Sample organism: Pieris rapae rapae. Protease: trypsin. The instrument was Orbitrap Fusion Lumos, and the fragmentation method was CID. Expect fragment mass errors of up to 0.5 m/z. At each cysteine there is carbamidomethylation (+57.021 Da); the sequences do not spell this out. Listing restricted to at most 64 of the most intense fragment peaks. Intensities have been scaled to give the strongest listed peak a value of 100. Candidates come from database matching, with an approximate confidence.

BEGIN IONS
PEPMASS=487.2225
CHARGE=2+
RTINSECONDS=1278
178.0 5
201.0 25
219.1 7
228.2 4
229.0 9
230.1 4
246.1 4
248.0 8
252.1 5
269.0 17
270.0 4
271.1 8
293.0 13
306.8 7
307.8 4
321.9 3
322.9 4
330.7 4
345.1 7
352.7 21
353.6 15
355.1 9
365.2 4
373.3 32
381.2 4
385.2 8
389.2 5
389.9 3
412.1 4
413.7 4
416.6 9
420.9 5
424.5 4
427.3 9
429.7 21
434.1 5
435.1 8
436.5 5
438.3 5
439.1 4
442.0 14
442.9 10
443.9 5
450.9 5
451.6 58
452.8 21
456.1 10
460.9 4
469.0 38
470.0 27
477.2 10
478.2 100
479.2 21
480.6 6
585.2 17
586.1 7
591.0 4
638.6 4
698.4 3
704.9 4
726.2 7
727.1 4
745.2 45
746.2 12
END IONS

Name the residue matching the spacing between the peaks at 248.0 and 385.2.
Observed 137.2, residue mass 137.1, matched to histidine (H).

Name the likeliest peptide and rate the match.
DICEAHTK - 99%

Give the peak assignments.
201.0: a2, 229.0: b2, 248.0: y2, 373.3: y6²⁺, 385.2: y3, 429.7: y7²⁺, 456.1: y4, 478.2: prec-H2O²⁺, 585.2: y5, 586.1: y5 M+1, 726.2: b6, 745.2: y6, 746.2: y6 M+1

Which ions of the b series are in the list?
b2 and b6.